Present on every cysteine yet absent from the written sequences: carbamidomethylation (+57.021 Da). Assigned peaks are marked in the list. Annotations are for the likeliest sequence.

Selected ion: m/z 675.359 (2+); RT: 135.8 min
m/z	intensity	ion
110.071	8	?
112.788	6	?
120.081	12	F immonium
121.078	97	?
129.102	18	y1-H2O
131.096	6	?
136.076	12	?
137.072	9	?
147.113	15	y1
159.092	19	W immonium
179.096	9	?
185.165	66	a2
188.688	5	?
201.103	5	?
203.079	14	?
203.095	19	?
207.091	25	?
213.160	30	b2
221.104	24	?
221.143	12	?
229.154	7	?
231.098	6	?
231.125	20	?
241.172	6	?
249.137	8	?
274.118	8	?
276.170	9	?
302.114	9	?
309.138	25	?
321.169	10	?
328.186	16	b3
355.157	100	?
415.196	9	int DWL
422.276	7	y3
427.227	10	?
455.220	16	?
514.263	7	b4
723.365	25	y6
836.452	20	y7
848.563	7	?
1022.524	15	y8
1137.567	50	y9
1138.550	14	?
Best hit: IVDWLADDFKK (firm)
Modifications: none; Share of listed intensity explained: 38%; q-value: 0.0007; Taxon: Physcomitrium patens; Residues the ladder does not order: I1-V2, A6-D8, F9-K10

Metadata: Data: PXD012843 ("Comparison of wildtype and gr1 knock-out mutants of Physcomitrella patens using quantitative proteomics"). Sample source (organism): Physcomitrium patens. Sample details: material: protonema; treatment: high light; time: 1 h; mixed genotypes: wild type background (plastid roGFP2 sensor line) and gr1 knockout. The protease used was trypsin. The instrument was Q Exactive, and the fragmentation method was HCD.